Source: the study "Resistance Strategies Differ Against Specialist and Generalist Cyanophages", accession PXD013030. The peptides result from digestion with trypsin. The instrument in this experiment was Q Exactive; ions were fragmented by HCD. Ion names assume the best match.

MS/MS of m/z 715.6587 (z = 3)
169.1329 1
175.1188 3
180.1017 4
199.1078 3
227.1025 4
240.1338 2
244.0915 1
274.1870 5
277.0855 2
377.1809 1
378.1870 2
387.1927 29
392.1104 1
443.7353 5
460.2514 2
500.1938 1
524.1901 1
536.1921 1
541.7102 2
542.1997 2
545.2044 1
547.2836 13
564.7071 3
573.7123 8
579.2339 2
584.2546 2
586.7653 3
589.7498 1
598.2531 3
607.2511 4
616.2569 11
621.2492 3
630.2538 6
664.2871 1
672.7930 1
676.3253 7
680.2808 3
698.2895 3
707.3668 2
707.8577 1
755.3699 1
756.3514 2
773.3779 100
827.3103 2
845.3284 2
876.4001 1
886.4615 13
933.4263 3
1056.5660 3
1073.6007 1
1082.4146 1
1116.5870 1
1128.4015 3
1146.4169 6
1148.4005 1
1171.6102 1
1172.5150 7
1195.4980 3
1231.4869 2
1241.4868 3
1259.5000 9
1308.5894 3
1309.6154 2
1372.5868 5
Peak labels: 773.3779 y7, 387.1927 y7^2, 886.4615 y8, 547.2836 y5, 1259.5000 b11, 573.7123 b10^2, 676.3253 y6, 1146.4169 b10, 630.2538 b11^2, 1372.5868 b12, 443.7353 y8^2, 274.1870 y2, 227.1025 int PE, 1128.4015 b10-H2O, 680.2808 b6-H2O, 698.2895 b6, 175.1188 y1, 199.1078 int PE-CO, 1056.5660 y10, 1195.4980 b11-CH4SO, 1308.5894 b12-CH4SO, 1241.4868 b11-H2O, 564.7071 b10-H2O^2, 621.2492 b11-H2O^2, 827.3103 b7-H2O, 756.3514 y7-NH3, 460.2514 y4, 845.3284 b7, 542.1997 b4, 378.1870 y7-H2O^2, 277.0855 b2, 755.3699 y7-H2O, 1082.4146 b10-CH4SO, 392.1104 int M(+15.99)ED, 524.1901 b4-H2O, 536.1921 b9-H2O^2, 545.2044 b9^2
Interpretation: EM(+15.99)HQGVM(+15.99)EDGLLPESGEVR
Est. probability: 99%
Competing matches: none in contention
Modifications: oxidation on M2 and oxidation on M7
Calculated monoisotopic mass: 2143.9514 Da
Precursor error: +1.3 ppm
Bond coverage: 13 of 18
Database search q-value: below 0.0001
Measured neutral mass: 2143.954 Da